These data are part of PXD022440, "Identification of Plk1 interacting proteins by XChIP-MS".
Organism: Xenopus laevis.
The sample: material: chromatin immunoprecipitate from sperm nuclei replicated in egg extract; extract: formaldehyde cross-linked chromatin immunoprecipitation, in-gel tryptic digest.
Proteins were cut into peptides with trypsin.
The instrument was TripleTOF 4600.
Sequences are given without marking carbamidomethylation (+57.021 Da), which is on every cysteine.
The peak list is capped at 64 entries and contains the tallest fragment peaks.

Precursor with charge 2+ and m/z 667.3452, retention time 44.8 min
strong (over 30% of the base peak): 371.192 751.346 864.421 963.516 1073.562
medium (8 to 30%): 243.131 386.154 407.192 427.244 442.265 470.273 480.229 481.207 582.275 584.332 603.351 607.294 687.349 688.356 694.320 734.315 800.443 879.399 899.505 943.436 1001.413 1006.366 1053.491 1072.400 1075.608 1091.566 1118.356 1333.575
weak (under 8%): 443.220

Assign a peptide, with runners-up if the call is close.
LEQVLGSM(ox)QANK 99%

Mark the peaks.
y5 (607.294), y6 (694.320), y7 (751.346), y8 (864.421), y10 (1091.566), b2 (243.131), b3 (371.192), y4-NH3 (443.220), y7-NH3 (734.315), y10-H2O (1073.562)

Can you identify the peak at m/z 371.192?
The signal at m/z 371.192 is annotated b3: the first 3 residues (LEQ), charge 1+.